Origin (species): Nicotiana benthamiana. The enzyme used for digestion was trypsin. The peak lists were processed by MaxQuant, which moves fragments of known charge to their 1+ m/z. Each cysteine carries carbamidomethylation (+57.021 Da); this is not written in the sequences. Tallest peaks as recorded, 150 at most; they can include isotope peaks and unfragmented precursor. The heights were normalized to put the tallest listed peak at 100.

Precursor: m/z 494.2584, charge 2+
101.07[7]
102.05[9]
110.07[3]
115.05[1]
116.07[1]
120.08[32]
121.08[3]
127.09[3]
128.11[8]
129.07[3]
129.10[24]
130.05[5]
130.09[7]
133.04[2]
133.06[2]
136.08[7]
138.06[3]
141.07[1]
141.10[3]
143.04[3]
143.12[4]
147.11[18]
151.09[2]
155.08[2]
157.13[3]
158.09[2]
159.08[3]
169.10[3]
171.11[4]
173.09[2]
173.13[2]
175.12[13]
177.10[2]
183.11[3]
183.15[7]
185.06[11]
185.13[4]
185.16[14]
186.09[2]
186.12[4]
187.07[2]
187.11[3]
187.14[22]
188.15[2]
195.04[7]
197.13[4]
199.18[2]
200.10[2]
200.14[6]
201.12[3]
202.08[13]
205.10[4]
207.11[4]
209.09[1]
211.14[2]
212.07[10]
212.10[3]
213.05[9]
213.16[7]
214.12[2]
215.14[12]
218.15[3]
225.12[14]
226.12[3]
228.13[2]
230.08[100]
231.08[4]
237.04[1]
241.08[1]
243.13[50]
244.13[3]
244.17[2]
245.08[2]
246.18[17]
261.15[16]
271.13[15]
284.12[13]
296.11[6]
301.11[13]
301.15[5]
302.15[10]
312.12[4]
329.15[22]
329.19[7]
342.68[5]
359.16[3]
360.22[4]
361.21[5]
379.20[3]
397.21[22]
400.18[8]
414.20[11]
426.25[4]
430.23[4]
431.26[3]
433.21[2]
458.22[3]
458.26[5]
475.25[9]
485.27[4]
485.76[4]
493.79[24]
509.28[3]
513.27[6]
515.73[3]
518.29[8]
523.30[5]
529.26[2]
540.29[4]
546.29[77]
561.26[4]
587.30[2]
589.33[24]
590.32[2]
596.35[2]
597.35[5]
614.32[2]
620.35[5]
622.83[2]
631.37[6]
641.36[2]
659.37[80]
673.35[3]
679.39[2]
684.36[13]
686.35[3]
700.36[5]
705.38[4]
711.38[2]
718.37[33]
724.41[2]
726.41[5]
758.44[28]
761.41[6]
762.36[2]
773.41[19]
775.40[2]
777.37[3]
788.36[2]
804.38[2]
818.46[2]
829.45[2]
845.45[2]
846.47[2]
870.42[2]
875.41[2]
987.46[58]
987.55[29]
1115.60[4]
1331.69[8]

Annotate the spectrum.
147.11 y1 +K
246.18 y2 +V
361.21 y3 +D
475.25 y4 +N
546.29 y5 +A
659.37 y6 +I
758.44 y7 +V
230.08 b2 +DN
329.15 b3 +V
513.27 b5 +IA
129.10 y1-18
130.09 y1-17
458.22 y4-17
529.26 y5-17
641.36 y6-18
212.07 b2-18
213.05 b2-17
312.12 b3-17
202.08 a2
301.15 a3
485.27 a5
301.11 int. AND
400.18 int. ANDV
414.20 int. IAND
231.08 b2 M+1

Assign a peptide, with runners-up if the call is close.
{"DNVIANDVK": "very strong, 99%"}

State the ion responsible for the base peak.
m/z 230.08, ion b2, the first 2 residues (DN), charge 1+.

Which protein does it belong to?
Uncharacterized protein LOC104239460 isoform X1 (LOC104239460, A0A1U7XZI6, Nicotiana sylvestris), residues 248 to 256; number of other genes with the same peptide: 3.

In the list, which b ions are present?
b2, b3 and b5.

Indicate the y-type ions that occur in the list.
y1, y2, y3, y4, y5, y6 and y7.